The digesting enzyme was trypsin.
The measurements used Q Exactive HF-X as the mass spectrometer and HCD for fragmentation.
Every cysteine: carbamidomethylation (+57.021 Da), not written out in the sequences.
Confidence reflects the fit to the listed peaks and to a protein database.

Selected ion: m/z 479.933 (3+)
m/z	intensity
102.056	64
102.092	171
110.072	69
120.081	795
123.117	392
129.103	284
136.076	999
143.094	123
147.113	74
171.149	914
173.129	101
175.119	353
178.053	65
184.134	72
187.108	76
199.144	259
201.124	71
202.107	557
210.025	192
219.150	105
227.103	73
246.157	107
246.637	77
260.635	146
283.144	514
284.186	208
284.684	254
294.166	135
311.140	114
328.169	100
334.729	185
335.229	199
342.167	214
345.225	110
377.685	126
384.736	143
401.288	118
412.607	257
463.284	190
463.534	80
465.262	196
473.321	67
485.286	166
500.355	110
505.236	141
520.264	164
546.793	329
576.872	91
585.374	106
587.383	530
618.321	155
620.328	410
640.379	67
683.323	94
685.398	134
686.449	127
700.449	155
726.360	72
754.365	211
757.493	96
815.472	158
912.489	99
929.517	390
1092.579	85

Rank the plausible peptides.
VVFYNDLNKVAR [very strong, 99%]

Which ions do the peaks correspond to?
136.076 imm(Y); 171.149 a_2; 120.081 imm(F); 283.144 int(FY-CO); 620.328 y_10^2; 929.517 y_8; 175.119 y_1; 546.793 y_9^2; 199.144 b_2; 465.262 y_8^2; 815.472 y_7; 700.449 y_6; 311.140 int(FY); 345.225 y_3; 246.157 y_2; 912.489 y_8-NH3; 1092.579 y_9; 473.321 y_4

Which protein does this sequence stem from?
Voltage dependent anion channel (VDAC, D8LG27), residues 51 to 62.

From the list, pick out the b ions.
b2.

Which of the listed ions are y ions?
y1, y2, y3, y4, y6, y7, y8, y9 and y10.

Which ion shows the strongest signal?
The ion observed at m/z 136.076 is imm(Y). It represents the immonium ion of tyrosine.